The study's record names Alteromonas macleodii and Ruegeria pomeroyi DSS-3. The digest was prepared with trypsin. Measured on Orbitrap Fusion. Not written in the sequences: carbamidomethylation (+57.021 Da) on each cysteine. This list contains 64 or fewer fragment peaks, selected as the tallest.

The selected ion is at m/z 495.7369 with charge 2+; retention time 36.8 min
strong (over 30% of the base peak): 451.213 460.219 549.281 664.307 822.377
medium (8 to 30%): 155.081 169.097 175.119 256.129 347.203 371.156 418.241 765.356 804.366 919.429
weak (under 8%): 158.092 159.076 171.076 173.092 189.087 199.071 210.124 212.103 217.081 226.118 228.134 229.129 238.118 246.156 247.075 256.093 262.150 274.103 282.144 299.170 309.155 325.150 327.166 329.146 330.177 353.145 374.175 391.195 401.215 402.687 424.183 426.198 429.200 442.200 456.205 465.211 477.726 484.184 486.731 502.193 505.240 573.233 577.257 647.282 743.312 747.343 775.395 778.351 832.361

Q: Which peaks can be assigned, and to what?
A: 175.12 -> y1 | 246.16 -> y2 | 347.20 -> y3 | 418.24 -> y4 | 549.28 -> y5 | 664.31 -> y6 | 765.36 -> y7 | 822.38 -> y8 | 919.43 -> y9 | 460.22 -> y9++ | 169.10 -> b2 | 226.12 -> b3 | 327.17 -> b4 | 573.23 -> b6 | 158.09 -> y1-NH3 | 229.13 -> y2-NH3 | 330.18 -> y3-NH3 | 401.22 -> y4-NH3 | 647.28 -> y6-NH3 | 747.34 -> y7-H2O | 374.18 -> y7-H2O++ | 804.37 -> y8-H2O | 402.69 -> y8-H2O++ | 451.21 -> y9-H2O++ | 309.16 -> b4-H2O | 424.18 -> b5-H2O | 299.17 -> a4 | 486.73 -> parent-H2O++ | 155.08 -> int(PG) | 159.08 -> int(GT) | 173.09 -> int(AT) | 189.09 -> int(TD-CO) | 199.07 -> int(TD-H2O) | 217.08 -> int(TD) | 238.12 -> int(PGT-H2O) | 247.08 -> int(DM) | 256.09 -> int(GTD-H2O) | 256.13 -> int(PGT) | 274.10 -> int(GTD) | 371.16 -> int(PGTD) | 502.19 -> int(PGTDM)

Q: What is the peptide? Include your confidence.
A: APGTDMATAR (99%)

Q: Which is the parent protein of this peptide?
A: Luciferase-like monooxygenase (SPO2518, Q5LQH2, Ruegeria pomeroyi), residues 115 to 124; the same sequence is also encoded elsewhere (other genes: 3).

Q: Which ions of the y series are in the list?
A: y1, y2, y3, y4, y5, y6, y7, y8 and y9.

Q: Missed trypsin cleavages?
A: There are none.